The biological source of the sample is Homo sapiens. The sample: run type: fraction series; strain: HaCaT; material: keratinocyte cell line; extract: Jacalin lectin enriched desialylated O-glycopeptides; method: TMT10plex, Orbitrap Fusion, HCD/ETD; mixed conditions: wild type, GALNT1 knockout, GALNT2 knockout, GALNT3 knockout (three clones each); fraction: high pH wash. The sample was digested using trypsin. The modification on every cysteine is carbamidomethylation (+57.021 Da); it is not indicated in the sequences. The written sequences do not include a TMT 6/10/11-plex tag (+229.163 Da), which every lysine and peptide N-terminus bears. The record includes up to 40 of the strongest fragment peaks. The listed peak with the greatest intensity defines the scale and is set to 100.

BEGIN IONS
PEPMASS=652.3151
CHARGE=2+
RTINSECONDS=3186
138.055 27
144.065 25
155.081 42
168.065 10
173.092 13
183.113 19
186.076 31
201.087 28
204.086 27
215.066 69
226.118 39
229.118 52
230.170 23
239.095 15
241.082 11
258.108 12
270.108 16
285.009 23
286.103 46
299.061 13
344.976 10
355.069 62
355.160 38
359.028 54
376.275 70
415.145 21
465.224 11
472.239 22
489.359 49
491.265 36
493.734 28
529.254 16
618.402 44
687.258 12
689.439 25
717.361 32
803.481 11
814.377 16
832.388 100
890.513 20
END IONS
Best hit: SSSPEDPGAEV
Confidence: 90%
Close rivals: none
Bond coverage: 3 of 10 | Organism: Homo sapiens | Stretches of unproven order: S1-S3, P4-E5, P7-V11
Peaks accounted for:
m/z 226.12: internal-PGA
m/z 229.12: y2-H2O+
m/z 230.17: cleaved tag
m/z 258.11: internal-GAE
m/z 270.11: internal-DPG
m/z 355.16: internal-PGAE
m/z 472.24: y5+
m/z 491.27: b3+
m/z 717.36: b5+
m/z 814.38: b6-H2O+
m/z 832.39: b6+